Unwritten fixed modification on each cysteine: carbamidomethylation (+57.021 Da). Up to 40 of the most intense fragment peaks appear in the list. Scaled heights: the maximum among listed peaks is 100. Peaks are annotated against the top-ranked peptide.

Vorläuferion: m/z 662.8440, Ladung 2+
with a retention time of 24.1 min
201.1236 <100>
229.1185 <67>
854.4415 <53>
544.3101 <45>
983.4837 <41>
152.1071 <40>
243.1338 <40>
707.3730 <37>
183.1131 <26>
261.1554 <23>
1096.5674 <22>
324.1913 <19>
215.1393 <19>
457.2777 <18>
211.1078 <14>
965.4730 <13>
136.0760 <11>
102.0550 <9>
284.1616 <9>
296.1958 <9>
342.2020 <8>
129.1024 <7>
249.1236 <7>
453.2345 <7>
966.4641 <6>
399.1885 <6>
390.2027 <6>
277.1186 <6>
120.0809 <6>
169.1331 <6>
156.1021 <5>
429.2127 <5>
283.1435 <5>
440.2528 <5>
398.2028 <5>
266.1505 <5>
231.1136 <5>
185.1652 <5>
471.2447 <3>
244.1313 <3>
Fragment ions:
261.1554,y2 +NK
457.2777,y3 +K(cr)
544.3101,y4 +S
707.3730,y5 +Y
854.4415,y6 +F
983.4837,y7 +E
1096.5674,y8 +I
229.1185,b2 +EV
342.2020,b3 +I
471.2447,b4 +E
129.1024,y1-H2O
244.1313,y2-NH3
440.2528,y3-NH3
965.4730,y7-H2O
966.4641,y7-NH3
211.1078,b2-H2O
324.1913,b3-H2O
453.2345,b4-H2O
102.0550,a1
201.1236,a2
215.1393,int IE-CO
243.1338,int IE
249.1236,int EF-CO
266.1505,int SK(cr)-H2O
277.1186,int EF
284.1616,int SK(cr)
390.2027,int IEF
398.2028,int SK(cr)N
120.0809,immonium F
136.0760,immonium Y
Possible sequences:
1. EVIEFYSK(cr)NK (very strong)
Precursor mass error: +1.8 ppm | Cleavages seen: 7 of 9 | Organism: Escherichia coli | Order not fixed by the main ion series: E1-V2, N9-K10

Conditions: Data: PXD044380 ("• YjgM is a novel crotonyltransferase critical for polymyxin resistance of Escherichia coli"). Sample organism: Escherichia coli. The study asks whether lysine crotonylation occurs in Escherichia coli and how the crotonyltransferase YjgM affects polymyxin resistance through crotonylation of PmrA. Crotonylated peptides were enriched from whole-cell protein digests and analysed by LC-MS/MS. Only one wild-type run is deposited here. Experimental condition: material: whole-cell protein; genotype: wild type; extract: crotonyl-lysine peptide enrichment. Digestion was done with trypsin. Instrument used: Q Exactive. Fragmentation used: HCD.